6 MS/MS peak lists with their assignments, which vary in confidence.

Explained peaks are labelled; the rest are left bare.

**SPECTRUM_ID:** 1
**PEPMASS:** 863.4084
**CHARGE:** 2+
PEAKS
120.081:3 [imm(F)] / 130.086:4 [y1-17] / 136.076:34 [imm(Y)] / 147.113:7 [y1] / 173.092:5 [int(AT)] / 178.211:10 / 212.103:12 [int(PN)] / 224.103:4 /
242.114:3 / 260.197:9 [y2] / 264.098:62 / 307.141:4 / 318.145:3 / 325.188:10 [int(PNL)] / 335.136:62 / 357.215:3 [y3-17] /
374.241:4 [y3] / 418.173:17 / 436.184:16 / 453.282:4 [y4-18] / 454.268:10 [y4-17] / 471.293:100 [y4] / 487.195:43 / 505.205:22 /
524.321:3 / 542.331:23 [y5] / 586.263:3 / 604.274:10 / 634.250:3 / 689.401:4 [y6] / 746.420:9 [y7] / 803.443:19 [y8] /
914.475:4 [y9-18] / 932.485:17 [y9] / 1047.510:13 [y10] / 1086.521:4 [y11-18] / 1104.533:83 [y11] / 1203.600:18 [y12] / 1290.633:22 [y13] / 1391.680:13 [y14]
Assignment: (ac)-GYATSVGDEGGFAPNLK picked at isotope +1 (secure)
Calculated mass: 1723.8053 Da

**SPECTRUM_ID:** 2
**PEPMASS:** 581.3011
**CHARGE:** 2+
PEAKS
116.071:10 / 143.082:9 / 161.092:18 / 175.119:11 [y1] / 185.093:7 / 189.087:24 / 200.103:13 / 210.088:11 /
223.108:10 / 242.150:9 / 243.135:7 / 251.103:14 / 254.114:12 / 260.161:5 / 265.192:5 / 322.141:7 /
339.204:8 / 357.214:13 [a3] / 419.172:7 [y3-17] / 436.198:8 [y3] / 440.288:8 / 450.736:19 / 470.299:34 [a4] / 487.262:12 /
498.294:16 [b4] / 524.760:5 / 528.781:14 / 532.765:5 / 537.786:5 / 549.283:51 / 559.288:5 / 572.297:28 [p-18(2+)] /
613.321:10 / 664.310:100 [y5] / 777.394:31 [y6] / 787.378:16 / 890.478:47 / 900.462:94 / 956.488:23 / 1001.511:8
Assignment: (ac)-LTQLLN(deam)NM(ox)R (probable)
Calculated mass: 1160.5860 Da

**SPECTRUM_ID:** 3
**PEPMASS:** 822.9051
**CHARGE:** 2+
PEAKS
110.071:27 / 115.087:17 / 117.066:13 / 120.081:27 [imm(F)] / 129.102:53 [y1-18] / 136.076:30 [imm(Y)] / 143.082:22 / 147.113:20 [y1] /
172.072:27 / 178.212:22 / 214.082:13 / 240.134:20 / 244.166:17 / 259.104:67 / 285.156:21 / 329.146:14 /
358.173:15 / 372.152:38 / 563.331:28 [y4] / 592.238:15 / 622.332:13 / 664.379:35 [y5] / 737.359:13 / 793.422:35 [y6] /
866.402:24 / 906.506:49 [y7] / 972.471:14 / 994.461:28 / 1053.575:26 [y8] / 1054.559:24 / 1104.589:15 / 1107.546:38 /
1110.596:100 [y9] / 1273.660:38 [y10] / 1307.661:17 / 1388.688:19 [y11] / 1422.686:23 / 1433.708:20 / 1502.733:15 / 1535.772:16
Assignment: (ac)-VN(deam)DYGFLETPYRK (favoured) or (ac)-VNDYGFLETPYRK picked at isotope +1 (outside chance)
A deamidated peptide is hard to tell from a heavier isotope of the unmodified one.

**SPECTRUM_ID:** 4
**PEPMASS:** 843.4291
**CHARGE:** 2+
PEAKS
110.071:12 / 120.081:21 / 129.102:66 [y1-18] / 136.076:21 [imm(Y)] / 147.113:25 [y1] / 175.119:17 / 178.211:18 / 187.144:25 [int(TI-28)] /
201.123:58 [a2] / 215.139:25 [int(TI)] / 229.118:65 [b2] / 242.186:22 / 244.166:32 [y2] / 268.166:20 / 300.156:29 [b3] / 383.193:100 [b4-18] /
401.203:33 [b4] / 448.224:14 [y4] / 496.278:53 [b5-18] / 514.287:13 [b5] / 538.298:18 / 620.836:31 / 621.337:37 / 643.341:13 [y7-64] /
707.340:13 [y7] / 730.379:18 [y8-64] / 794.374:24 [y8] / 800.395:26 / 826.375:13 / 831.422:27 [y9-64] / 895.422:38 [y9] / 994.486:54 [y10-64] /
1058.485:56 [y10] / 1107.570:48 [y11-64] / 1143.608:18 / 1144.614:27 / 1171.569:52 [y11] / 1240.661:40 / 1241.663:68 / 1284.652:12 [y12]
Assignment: DIATIIYTSGTTGM(ox)PK picked at isotope +1 (secure)
Calculated mass: 1683.8389 Da

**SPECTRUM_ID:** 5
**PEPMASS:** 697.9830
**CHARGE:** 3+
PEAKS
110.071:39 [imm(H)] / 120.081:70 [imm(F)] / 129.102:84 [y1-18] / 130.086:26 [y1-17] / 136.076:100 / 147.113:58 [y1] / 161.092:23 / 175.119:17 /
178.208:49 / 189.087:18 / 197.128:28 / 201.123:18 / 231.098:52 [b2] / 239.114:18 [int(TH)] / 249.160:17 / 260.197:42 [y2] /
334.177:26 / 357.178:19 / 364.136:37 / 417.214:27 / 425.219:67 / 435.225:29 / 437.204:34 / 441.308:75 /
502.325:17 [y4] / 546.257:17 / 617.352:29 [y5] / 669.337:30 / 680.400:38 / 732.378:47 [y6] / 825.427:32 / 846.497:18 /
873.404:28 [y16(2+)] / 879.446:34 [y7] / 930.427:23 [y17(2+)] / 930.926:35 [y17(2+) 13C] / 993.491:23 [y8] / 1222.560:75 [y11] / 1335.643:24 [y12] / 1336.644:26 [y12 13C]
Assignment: (ac)-STNGDTHLGGDNFDDEIIK picked at isotope +2 (probable) or (ac)-STN(deam)GDTHLGGDNFDDEIIK picked at isotope +1 (outside chance)
A deamidated peptide is hard to tell from a heavier isotope of the unmodified one.
Calculated mass: 2088.9236 Da

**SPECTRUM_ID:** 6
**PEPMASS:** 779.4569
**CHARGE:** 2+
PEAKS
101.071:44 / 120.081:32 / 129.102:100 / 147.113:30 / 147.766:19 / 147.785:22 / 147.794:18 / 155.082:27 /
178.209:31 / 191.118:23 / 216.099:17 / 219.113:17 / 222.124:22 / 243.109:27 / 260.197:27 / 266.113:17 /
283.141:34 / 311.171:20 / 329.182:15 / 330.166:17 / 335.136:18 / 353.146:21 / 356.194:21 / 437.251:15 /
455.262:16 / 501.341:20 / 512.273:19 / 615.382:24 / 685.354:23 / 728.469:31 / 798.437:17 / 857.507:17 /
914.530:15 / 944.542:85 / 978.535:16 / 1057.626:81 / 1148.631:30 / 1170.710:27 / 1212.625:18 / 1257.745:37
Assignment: no reliable match

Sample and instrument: Sample origin: Borreliella burgdorferi.